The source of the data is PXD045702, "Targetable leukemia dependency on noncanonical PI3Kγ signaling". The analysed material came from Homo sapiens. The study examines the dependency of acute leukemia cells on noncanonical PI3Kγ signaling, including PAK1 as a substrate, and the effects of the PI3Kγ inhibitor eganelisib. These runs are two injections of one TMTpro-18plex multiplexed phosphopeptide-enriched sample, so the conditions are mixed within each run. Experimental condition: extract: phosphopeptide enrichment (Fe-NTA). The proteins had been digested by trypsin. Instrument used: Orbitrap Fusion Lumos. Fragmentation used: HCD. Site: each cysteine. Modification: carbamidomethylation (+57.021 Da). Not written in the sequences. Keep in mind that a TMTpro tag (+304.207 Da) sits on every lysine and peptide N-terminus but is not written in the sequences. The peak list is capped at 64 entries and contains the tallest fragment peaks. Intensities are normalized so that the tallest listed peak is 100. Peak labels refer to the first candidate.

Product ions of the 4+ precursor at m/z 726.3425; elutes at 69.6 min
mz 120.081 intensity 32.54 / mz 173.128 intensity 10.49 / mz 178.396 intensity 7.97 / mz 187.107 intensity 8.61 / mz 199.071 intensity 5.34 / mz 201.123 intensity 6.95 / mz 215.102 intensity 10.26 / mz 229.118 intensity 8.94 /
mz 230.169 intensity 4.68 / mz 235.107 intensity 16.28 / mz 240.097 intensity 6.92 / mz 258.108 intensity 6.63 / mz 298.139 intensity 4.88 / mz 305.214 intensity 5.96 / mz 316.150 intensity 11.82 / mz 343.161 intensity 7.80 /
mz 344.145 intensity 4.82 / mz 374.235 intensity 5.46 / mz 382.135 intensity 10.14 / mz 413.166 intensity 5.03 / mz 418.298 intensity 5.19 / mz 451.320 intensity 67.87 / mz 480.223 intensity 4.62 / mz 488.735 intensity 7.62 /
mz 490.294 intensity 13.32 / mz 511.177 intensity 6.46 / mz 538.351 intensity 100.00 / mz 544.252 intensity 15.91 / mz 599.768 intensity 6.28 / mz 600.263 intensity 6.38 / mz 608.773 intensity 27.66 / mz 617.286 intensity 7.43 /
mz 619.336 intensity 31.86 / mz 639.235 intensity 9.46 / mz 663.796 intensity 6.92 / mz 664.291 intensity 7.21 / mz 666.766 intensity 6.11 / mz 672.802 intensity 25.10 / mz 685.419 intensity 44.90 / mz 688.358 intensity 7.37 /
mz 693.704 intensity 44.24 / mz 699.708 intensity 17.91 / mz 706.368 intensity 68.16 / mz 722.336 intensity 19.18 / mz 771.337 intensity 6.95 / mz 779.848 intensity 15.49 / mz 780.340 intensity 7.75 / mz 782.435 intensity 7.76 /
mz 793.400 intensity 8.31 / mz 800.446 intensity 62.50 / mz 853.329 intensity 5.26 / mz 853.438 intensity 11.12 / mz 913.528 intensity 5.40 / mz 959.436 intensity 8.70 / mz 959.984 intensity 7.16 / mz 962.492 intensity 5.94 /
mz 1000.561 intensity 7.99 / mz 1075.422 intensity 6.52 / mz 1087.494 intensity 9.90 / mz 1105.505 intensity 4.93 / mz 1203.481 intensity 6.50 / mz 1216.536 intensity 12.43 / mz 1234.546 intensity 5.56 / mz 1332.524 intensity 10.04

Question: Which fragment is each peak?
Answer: 451.320 is y1 +K | 538.351 is y2 +S | 685.419 is y3 +F | 800.446 is y4 +D | 913.528 is y5 +I | 1000.561 is y6 +S | 490.294 is b2 +GQ | 619.336 is b3 +E | 706.368 is b4 +S | 793.400 is b5 +S | 1075.422 is b7 +S(ph)D | 1203.481 is b8 +Q | 1332.524 is b9 +E | 782.435 is y4-18 | 688.358 is b4-18 | 1105.505 is b8-98 | 1234.546 is b9-98 | 173.128 is internal SI-28 | 187.107 is internal VD-28 | 201.123 is internal SI | 215.102 is internal VD | 229.118 is internal VE | 235.107 is internal FS | 240.097 is internal QE-18 | 258.108 is internal QE | 298.139 is internal VES-18 | 316.150 is internal VES | 343.161 is internal QVD | 344.145 is internal DVE | 120.081 is F immonium | 305.214 is cleaved tag

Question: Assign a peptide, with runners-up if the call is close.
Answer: GQESSS(ph)DQEQVDVESIDFSK (0.90); else GQESS(ph)SDQEQVDVESIDFSK (0.05)
Positional isomers that this scan does not fully resolve.

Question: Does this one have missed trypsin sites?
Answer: No, none.

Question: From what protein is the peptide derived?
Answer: Chromosome alignment-maintaining phosphoprotein 1 (CHAMP1, Q96JM3), residues 648 to 667.